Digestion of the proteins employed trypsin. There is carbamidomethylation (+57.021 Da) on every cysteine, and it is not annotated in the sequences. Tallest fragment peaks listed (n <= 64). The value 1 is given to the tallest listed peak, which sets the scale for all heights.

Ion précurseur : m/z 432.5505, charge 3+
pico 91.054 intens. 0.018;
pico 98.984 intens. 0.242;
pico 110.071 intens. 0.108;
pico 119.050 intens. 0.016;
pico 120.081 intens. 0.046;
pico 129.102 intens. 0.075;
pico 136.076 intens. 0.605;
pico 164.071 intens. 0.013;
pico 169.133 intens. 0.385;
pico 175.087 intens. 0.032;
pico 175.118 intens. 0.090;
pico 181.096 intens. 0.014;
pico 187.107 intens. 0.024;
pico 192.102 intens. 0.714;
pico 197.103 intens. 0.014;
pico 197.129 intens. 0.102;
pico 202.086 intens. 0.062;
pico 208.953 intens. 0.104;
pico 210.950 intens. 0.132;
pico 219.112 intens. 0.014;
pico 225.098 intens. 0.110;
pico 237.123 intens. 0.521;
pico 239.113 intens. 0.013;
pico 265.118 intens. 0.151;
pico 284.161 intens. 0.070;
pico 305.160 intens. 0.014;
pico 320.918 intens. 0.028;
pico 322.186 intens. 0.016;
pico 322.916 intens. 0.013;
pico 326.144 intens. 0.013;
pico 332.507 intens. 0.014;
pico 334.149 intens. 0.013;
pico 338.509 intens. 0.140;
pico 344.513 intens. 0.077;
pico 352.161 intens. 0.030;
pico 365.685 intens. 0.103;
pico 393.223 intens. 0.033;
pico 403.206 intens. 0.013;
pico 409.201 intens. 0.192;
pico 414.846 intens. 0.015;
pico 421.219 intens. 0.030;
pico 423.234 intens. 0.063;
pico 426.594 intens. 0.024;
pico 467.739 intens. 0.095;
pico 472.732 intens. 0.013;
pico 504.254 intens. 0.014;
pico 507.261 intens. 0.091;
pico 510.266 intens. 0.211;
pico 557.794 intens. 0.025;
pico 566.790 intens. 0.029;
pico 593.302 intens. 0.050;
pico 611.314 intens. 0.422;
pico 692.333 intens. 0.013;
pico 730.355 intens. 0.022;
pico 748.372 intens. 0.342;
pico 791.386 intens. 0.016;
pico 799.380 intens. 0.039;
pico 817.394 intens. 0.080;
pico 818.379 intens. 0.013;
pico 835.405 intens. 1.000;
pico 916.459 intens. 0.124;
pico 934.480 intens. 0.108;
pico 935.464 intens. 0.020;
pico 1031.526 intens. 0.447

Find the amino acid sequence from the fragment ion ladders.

The uncharged mass of the precursor at m/z 432.5505 (3+) is 1294.630 Da.

Reading from the C-terminal end, the y series starts at water plus a proton (19.018):
y1 175.118: +156.100 = R
y2 322.186: +147.068 = F
y3 423.234: +101.048 = T
y4 510.266: +87.032 = S
y5 611.314: +101.048 = T
y6 748.372: +137.058 = H
y7 835.405: +87.033 = S
y8 934.480: +99.075 = V
y9 1031.526: +97.046 = P
Taking the last y ion from MH+ leaves 264.11 = perhaps T + Y (order unknown)

These steps get as far as [264.11]PVSHTSTFR, leaving the gaps open.

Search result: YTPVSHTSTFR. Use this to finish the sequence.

264.11 Da is YT, whose residues add up to 264.111.
Total: 1294.631 Da calculated, 1294.630 Da from the precursor.

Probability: 99%
Peak identities:
835.405: y7
136.076: imm(Y)
237.123: a2
1031.526: y9
611.314: y5
169.133: internal PV-28
748.372: y6
510.266: y4
409.201: y7-18^2+
265.118: b2
916.459: y8-18
225.098: internal SH
934.480: y8
110.071: imm(H)
365.685: y6-18^2+
197.129: internal PV
467.739: y8^2+
507.261: y9-18^2+
175.118: y1
817.394: y7-18
344.513: y9^3+
284.161: internal PVS
423.234: y3
593.302: y5-18
120.081: imm(F)
421.219: internal PVSH
566.790: y10^2+
187.107: internal VS
730.355: y6-18
322.186: y2
197.103: internal SH-28
305.160: y2-17
326.144: internal SHT
239.113: internal HT
818.379: y7-17